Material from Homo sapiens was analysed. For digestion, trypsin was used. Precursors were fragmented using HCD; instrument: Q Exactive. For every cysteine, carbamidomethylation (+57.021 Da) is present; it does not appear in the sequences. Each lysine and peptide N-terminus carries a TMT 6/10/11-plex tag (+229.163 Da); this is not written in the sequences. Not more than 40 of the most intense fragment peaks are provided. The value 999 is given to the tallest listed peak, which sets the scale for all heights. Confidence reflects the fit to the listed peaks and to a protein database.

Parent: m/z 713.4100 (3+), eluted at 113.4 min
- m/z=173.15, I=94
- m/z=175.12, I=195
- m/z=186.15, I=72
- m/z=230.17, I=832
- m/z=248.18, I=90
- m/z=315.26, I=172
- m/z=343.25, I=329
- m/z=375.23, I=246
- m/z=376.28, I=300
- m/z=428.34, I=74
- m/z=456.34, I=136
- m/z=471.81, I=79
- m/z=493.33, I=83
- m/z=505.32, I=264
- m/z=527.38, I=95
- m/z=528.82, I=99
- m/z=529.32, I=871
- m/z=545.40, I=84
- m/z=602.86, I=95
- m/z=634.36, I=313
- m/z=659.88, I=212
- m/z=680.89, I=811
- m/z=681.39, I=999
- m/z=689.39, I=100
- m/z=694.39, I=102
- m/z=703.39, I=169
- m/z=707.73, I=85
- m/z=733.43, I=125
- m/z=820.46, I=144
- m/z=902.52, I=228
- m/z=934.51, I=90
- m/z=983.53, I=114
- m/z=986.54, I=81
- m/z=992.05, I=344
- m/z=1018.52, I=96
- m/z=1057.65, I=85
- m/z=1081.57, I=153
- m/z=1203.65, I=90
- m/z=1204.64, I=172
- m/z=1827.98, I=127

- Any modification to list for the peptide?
  Negative.

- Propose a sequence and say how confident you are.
  LKQNDFNSVEEK
Confidence in the match: very high, 99%

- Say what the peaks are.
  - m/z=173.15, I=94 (none)
- m/z=175.12, I=195 (none)
- m/z=186.15, I=72 (none)
- m/z=230.17, I=832 (cleaved tag)
- m/z=248.18, I=90 (none)
- m/z=315.26, I=172 (a1)
- m/z=343.25, I=329 (b1)
- m/z=375.23, I=246 (none)
- m/z=376.28, I=300 (y1)
- m/z=428.34, I=74 (none)
- m/z=456.34, I=136 (none)
- m/z=471.81, I=79 (b4++)
- m/z=493.33, I=83 (none)
- m/z=505.32, I=264 (y2)
- m/z=527.38, I=95 (none)
- m/z=528.82, I=99 (none)
- m/z=529.32, I=871 (b5++)
- m/z=545.40, I=84 (none)
- m/z=602.86, I=95 (b6++)
- m/z=634.36, I=313 (y3)
- m/z=659.88, I=212 (b7++)
- m/z=680.89, I=811 (none)
- m/z=681.39, I=999 (none)
- m/z=689.39, I=100 (none)
- m/z=694.39, I=102 (b8-H2O++)
- m/z=703.39, I=169 (b8++)
- m/z=707.73, I=85 (parent-NH3+++)
- m/z=733.43, I=125 (y4)
- m/z=820.46, I=144 (y5)
- m/z=902.52, I=228 (none)
- m/z=934.51, I=90 (y6)
- m/z=983.53, I=114 (none)
- m/z=986.54, I=81 (none)
- m/z=992.05, I=344 (none)
- m/z=1018.52, I=96 (none)
- m/z=1057.65, I=85 (b5)
- m/z=1081.57, I=153 (y7)
- m/z=1203.65, I=90 (none)
- m/z=1204.64, I=172 (none)
- m/z=1827.98, I=127 (none)

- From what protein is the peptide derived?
  Complement component C7 (C7, P10643), residues 324 to 335.